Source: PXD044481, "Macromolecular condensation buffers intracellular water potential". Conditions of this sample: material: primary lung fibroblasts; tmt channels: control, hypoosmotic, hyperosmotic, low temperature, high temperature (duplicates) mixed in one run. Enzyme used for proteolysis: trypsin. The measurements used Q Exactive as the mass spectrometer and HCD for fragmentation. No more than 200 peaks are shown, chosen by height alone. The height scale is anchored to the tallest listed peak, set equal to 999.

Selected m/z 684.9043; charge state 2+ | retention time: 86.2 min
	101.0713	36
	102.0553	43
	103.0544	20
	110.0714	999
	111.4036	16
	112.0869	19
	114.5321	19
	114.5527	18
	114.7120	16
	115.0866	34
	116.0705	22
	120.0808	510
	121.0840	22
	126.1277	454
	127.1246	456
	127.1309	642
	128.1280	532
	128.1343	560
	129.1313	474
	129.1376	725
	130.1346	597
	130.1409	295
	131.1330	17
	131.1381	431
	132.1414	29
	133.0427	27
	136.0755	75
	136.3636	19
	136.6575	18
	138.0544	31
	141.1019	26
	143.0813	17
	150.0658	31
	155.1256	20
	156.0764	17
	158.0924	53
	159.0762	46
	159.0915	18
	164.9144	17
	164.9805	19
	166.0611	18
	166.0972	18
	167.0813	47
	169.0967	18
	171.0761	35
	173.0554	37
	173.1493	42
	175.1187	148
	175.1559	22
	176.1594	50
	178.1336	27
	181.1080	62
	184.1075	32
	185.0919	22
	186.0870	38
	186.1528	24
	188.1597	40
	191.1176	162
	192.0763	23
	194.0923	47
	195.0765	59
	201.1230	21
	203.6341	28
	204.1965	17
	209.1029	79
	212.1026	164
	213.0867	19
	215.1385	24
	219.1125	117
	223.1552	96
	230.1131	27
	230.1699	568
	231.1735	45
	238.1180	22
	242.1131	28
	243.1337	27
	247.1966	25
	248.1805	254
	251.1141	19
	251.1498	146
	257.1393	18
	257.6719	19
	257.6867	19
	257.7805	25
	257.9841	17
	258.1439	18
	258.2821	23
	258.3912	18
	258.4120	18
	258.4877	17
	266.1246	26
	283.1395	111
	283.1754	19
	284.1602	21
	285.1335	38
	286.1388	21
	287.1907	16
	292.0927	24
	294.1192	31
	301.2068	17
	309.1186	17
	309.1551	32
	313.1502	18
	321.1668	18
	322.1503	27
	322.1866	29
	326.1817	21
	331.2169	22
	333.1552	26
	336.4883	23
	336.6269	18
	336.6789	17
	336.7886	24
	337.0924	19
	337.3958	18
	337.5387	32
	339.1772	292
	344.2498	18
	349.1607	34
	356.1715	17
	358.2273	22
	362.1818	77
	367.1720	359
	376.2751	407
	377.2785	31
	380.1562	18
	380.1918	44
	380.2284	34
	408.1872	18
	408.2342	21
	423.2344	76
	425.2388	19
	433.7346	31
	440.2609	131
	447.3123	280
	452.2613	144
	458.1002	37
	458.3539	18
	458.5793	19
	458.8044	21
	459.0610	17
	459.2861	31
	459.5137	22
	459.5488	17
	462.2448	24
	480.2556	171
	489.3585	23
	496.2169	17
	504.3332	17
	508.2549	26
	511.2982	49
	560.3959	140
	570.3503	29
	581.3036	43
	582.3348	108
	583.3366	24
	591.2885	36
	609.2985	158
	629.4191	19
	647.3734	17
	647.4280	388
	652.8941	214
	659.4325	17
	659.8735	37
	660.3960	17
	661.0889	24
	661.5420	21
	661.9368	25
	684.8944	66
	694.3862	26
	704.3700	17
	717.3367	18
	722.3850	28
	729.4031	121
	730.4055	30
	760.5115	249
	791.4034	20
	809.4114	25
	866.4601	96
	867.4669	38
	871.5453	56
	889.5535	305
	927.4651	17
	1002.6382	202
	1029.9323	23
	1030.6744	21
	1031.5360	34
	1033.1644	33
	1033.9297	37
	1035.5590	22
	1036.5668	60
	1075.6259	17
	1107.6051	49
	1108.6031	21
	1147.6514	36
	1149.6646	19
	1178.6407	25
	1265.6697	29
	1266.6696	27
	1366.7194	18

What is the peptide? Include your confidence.
TGAHLELSLAK(tmt) (99%)

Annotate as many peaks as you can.
110.0714 (H immonium) | 129.1376 (tag reporter) | 127.1309 (tag reporter) | 130.1346 (tag reporter) | 230.1699 (whole tag) | 128.1343 (tag reporter) | 128.1280 (tag reporter) | 129.1313 (tag reporter) | 127.1246 (tag reporter) | 126.1277 (tag reporter) | 131.1381 (tag reporter) | 376.2751 (y1) | 647.4280 (y4) | 367.1720 (b4) | 889.5535 (y6) | 130.1409 (tag reporter) | 339.1772 (a4) | 447.3123 (y2) | 760.5115 (y5) | 1002.6382 (y7) | 480.2556 (b5) | 212.1026 (b3-H2O) | 609.2985 (b6) | 251.1498 (internal HL) | 452.2613 (a5) | 560.3959 (y3) | 223.1552 (internal HL-CO) | 209.1029 (internal AH) | 362.1818 (internal HLE-H2O) | 181.1080 (internal AH-CO) | 871.5453 (y6-H2O) | 159.0762 (b2) | 231.1735 (whole tag isotope) | 380.1918 (internal HLE) | 581.3036 (a6) | 102.0553 (E immonium) | 591.2885 (b6-H2O) | 349.1607 (b4-H2O) | 377.2785 (y1 isotope) | 132.1414 (tag reporter isotope) | 570.3503 (y8++) | 322.1866 (internal AHL) | 722.3850 (b7) | 230.1131 (b3) | 243.1337 (internal LE) | 694.3862 (a7) | 266.1246 (internal GAH) | 809.4114 (b8) | 462.2448 (b5-H2O) | 215.1385 (internal LE-CO) | 201.1230 (internal LS) | 791.4034 (b8-H2O) | 629.4191 (y4-H2O) | 704.3700 (b7-H2O) | 131.1330 (tag reporter)

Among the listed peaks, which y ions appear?
y1, y2, y3, y4, y5, y6, y7 and y8.

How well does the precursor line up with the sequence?
The m/z should be 684.9061 in theory, so the error is -2.6 ppm.

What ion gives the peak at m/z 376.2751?
m/z 376.2751 is labelled y1, which refers to the last residue (K), charge 1+.